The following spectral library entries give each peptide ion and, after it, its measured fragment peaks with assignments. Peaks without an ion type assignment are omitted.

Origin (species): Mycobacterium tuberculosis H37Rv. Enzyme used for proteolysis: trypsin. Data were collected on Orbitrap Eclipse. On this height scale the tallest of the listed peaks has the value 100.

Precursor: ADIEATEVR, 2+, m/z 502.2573
(159.08 5.9) (a(2)) / (175.12 10.7) (y(1)) / (187.07 8.3) (b(2)) /
(201.12 11.8) (int DI-CO) / (215.14 10.8) (int IE-CO) / (229.12 2.3) (int DI) /
(243.13 11.4) (int IE) / (257.16 2.6) (y(2)-NH3) / (272.16 1.6) (a(3)) /
(274.19 21.2) (y(2)) / (300.16 6.0) (b(3)) / (314.17 1.6) (int IEA) /
(358.16 1.6) (int DIE) / (401.20 1.6) (a(4)) / (403.23 5.3) (y(3)) /
(429.20 3.5) (b(4)) / (504.28 25.3) (y(4)) / (557.31 3.5) (y(5)-H2O) /
(575.32 82.2) (y(5)) / (686.35 15.4) (y(6)-H2O) / (704.36 100.0) (y(6)) /
(817.44 20.3) (y(7)) / (932.47 5.8) (y(8))
Assignment confidence: confident